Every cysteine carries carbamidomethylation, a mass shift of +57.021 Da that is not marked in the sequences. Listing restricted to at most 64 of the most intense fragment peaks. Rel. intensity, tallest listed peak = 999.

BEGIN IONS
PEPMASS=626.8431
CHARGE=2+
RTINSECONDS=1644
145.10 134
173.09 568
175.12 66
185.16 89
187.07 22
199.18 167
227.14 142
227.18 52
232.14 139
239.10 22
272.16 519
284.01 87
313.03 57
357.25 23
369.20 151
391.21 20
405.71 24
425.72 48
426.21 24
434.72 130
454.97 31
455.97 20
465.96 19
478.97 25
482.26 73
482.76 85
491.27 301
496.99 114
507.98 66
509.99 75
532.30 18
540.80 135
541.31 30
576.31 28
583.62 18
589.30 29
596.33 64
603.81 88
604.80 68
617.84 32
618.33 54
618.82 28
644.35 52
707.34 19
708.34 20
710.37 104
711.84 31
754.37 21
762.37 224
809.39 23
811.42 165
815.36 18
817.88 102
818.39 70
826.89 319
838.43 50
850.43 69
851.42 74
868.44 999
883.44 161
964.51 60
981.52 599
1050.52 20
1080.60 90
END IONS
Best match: TAVIGTNNIHGR, 0.99
PTMs: none; Formula: C52H89N19O17; Share of listed intensity explained: 66%; Protein match: Transmembrane protease serine 12 (TMPRSS12, Q86WS5); Location: 134-145; Taxon: Homo sapiens
Fragment ions: 868.44 (y8), 981.52 (y9), 173.09 (b2), 272.16 (b3), 491.27 (y9++), 811.42 (y7), 369.20 (y3), 232.14 (y2), 540.80 (y10++), 145.10 (a2), 434.72 (y8++), 710.37 (y6), 1080.60 (y10), 482.76 (y9-NH3++), 851.42 (y8-NH3), 482.26 (y9-H2O++), 850.43 (y8-H2O), 175.12 (y1), 596.33 (y5), 964.51 (y9-NH3), 618.33 (prec-NH3++), 425.72 (y8-H2O++), 617.84 (prec-H2O++), 576.31 (y11++), 426.21 (y8-NH3++), 754.37 (b8-NH3)

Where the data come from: The sample analysed here came from Homo sapiens. Fragmentation: HCD.